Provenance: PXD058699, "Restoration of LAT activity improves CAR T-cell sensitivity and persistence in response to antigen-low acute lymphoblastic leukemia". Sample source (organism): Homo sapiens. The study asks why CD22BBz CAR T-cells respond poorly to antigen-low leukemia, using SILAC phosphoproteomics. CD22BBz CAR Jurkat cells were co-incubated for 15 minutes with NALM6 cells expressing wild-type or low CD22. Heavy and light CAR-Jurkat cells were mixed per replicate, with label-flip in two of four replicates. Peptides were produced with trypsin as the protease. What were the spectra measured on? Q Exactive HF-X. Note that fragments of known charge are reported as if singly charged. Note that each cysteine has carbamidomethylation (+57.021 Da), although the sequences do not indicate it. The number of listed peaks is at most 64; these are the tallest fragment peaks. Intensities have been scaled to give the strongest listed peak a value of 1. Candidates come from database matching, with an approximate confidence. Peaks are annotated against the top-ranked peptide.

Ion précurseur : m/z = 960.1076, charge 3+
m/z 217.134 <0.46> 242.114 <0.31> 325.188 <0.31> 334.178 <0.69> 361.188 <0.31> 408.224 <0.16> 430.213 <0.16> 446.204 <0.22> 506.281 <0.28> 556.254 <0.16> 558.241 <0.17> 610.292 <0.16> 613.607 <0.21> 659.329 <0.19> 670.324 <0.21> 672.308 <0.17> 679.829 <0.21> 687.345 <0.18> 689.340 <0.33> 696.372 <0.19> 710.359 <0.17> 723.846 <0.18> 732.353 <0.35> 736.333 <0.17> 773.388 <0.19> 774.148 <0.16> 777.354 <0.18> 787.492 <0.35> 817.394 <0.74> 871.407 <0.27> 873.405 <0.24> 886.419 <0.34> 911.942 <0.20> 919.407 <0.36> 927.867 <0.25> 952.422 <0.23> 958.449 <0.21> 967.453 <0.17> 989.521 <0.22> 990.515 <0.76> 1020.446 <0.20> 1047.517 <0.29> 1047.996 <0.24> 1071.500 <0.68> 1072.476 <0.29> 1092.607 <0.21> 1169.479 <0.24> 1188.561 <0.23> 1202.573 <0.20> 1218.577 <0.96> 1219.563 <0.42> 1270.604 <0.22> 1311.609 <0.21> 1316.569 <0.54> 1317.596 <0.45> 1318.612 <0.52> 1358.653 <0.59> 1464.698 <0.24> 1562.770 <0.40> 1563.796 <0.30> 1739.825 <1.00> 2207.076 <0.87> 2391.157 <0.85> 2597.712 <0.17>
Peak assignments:
242.114	b(3)
361.188	internal-NFV
446.204	b(5)
556.254	b(6)-H2O
659.329	y(13)-H3PO4^2
670.324	b(7)-NH3
672.308	y(6)-NH3
687.345	b(7)
689.340	y(6)
723.846	b(13)-NH3^2
732.353	b(13)^2
773.388	b(14)-NH3^2
817.394	y(8)
886.419	y(9)-H3PO4
990.515	b(9)
1071.500	y(11)-H3PO4
1169.479	y(11)
1218.577	y(12)-H3PO4
1464.698	y(14)-H3PO4
1562.770	b(14)
2207.076	y(20)-H3PO4
Sequence: SGPFGQIFRPDNFVFGQS[Phospho]GAGNNWAK (99%)
Elemental formula: C128H181N36O39P
Theoretical neutral mass: 2877.3024 Da
Share of listed intensity explained: 38%
Backbone bonds with an ion: 9 of 25